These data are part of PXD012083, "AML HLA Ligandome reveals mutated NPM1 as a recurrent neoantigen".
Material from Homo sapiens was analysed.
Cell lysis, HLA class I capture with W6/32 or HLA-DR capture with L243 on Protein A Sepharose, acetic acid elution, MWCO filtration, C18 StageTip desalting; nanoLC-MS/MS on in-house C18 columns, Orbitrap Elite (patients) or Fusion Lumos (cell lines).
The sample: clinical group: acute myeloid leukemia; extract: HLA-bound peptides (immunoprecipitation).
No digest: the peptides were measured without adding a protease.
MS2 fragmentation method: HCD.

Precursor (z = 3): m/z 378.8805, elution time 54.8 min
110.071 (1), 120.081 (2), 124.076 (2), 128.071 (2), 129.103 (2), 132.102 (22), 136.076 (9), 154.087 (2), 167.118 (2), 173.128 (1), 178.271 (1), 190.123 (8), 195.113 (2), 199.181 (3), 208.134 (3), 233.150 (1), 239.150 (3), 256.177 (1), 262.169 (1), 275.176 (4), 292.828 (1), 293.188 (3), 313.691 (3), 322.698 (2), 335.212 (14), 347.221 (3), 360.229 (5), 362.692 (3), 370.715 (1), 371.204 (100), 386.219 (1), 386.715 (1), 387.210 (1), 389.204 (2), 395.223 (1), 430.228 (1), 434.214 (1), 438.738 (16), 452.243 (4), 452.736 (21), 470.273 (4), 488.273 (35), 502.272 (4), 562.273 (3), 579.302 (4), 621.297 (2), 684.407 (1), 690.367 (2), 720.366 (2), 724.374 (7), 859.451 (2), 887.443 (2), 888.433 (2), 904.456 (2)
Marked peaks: 132.102 -> y1 +L, 256.177 -> b2 +VR, 470.273 -> b4 +VD, 313.691 -> b5^2+ +R, 371.204 -> b6^2+ +D, 452.736 -> b7^2+ +Y, 502.272 -> b8^2+ +V, 239.150 -> b2-17, 724.374 -> b6-17, 362.692 -> b6-17^2+, 887.443 -> b7-17, 136.076 -> imm Y
Best candidate: VRVDRDYVL
Confidence: 0.99
PTMs: none | Chemical formula: C50H83N15O15 | Matched intensity: 54% | Cleavages seen: 6 of 8 | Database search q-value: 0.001 | Protein match: Protein HTATIP2 (HTATIP2, Q9BUP3) | Precursor neutral mass: 1133.620 Da | Order taken from the database: V1-R2, V3-D4